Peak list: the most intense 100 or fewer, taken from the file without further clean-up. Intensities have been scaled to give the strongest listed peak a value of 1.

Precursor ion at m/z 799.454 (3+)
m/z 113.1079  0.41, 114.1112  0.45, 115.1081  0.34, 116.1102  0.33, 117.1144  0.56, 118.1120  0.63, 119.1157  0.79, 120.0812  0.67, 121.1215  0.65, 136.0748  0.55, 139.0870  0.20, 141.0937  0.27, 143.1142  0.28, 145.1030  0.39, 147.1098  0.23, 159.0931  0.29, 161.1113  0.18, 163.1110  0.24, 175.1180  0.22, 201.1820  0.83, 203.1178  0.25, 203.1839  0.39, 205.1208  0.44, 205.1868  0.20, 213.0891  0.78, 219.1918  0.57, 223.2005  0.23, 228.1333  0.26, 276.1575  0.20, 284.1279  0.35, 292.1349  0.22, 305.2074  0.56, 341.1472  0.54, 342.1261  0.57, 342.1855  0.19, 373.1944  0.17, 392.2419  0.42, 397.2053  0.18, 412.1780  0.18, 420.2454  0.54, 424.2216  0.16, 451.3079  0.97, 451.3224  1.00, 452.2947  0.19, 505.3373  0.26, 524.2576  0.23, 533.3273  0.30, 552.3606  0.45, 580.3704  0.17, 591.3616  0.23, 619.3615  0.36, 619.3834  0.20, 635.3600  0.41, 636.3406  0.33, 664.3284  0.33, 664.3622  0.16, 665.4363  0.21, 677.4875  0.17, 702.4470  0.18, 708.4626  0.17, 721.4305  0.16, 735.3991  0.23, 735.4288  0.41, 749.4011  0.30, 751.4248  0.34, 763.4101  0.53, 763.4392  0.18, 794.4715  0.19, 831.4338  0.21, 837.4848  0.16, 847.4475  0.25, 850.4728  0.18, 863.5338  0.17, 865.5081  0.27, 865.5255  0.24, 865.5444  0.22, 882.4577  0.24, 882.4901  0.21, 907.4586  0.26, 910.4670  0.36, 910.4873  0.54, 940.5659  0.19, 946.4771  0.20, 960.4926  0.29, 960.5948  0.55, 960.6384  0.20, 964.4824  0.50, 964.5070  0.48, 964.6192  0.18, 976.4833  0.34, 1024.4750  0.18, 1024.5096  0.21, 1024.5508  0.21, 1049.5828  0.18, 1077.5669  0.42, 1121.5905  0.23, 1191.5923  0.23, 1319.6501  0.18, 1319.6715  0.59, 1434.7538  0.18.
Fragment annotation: y1 451.3224 | y2 552.3606 | y3 665.4363 | y5 865.5255 | b1 420.2454 | b2 533.3273 | b4 749.4011 | b6 907.4586 | b7 964.4824 | b8 1077.5669 | b9 1191.5923 | b10 1319.6715 | b7-H2O 946.4771 | a1 392.2419 | a2 505.3373 | tag reporter 113.1079 | tag reporter 114.1112 | tag reporter 115.1081 | tag reporter 116.1102 | tag reporter 117.1144 | tag reporter 118.1120 | tag reporter 119.1157 | tag reporter 121.1215
Rank 1: [iTRAQ8plex]-DLSETGGLNQLVAELTK[iTRAQ8plex] [0.99]
Elemental formula: C90[13C]14H178N26[15N]2O35
Monoisotopic mass: 2395.3420 Da
Matched intensity: 30%
Bonds covered: 12 of 16
Precursor neutral mass: 2395.340 Da
Residues the ladder does not order: S3-E4, T5-G6, L11-V12, A13-E14

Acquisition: organism=Arachis hypogaea. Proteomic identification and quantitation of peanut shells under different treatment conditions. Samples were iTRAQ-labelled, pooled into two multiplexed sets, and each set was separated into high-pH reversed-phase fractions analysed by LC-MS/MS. The sample: run type: fraction series; material: shell; extract: high-pH reversed-phase peptide fraction; itraq channels: mixed treatment conditions. The protease here was trypsin. The spectra were recorded on TripleTOF 5600.